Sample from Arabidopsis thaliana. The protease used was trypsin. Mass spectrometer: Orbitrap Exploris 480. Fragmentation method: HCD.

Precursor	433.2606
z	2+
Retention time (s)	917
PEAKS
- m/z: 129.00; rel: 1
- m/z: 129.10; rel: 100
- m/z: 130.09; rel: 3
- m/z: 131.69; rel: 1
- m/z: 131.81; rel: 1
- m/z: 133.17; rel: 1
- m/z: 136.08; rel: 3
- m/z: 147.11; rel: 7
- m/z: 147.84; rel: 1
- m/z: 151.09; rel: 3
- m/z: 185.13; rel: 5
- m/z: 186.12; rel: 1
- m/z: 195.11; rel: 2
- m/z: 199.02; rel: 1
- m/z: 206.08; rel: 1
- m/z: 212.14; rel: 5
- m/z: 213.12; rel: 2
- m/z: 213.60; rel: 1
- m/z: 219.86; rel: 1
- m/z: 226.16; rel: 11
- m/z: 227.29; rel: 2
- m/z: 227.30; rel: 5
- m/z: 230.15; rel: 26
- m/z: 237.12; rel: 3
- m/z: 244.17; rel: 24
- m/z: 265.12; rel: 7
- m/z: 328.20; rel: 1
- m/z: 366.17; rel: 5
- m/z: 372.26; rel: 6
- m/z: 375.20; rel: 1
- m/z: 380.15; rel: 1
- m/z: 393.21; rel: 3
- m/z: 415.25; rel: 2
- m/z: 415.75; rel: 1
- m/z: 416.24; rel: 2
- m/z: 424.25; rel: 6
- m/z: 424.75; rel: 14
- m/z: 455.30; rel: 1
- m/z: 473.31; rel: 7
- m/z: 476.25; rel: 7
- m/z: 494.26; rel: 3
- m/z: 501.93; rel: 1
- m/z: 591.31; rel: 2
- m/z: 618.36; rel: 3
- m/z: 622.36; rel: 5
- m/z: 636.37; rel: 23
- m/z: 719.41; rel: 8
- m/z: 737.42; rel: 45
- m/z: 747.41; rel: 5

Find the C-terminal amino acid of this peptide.
K, lysine.

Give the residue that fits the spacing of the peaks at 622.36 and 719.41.
The match is proline (P): gap 97.05, residue mass 97.05.

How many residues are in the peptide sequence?
Residues: 7.

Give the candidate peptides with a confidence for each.
KTYTKPK
Posterior probability: 99%
Other possibilities: none close

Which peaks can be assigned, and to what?
129.10 y1-H2O, 130.09 y1-NH3, 136.08 imm(Y), 147.11 y1, 212.14 b2-H2O, 213.12 b2-NH3, 226.16 y2-H2O, 230.15 b2, 237.12 internal TY-CO, 244.17 y2, 265.12 internal TY, 366.17 internal TYT, 372.26 y3, 375.20 b3-H2O, 393.21 b3, 424.25 precursor-H2O^2+, 424.75 precursor-NH3^2+, 455.30 y4-H2O, 473.31 y4, 476.25 b4-H2O, 494.26 b4, 618.36 y5-H2O, 622.36 b5, 636.37 y5, 719.41 b6, 737.42 y6

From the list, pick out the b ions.
b2, b3, b4, b5 and b6.

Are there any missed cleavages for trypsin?
1, C-terminal to K1.